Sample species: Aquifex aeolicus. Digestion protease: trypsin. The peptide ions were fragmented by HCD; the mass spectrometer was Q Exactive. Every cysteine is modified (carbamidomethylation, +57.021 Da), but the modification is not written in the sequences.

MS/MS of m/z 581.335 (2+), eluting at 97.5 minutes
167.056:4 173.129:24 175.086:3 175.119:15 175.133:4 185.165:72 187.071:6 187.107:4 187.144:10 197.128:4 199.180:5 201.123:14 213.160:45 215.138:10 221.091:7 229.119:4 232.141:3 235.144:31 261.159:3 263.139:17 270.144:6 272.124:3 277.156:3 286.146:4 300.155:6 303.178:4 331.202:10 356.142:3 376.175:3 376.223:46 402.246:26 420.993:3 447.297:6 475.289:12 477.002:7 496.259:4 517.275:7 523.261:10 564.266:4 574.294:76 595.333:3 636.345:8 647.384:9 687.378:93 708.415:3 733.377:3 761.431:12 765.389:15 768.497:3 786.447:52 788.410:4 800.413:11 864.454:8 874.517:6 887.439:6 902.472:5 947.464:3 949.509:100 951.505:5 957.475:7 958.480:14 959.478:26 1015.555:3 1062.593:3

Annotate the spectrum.
y1 +R at 175.119; y2 +G at 232.141; y3 +A at 303.178; y4 +V at 402.246; y5 +D at 517.275; y6 +G at 574.294; y7 +I at 687.378; y8 +V at 786.447; y9 +Y at 949.509; y10 +I at 1062.593; b2 +VI at 213.160; b3 +Y at 376.223; b4 +V at 475.289; a2 at 185.165; a4 at 447.297; internal-YV-CO at 235.144; internal-YV at 263.139; internal-GDV at 272.124; internal-IY at 277.156

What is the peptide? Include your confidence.
VIYVIGDVAGR
Match probability: 99%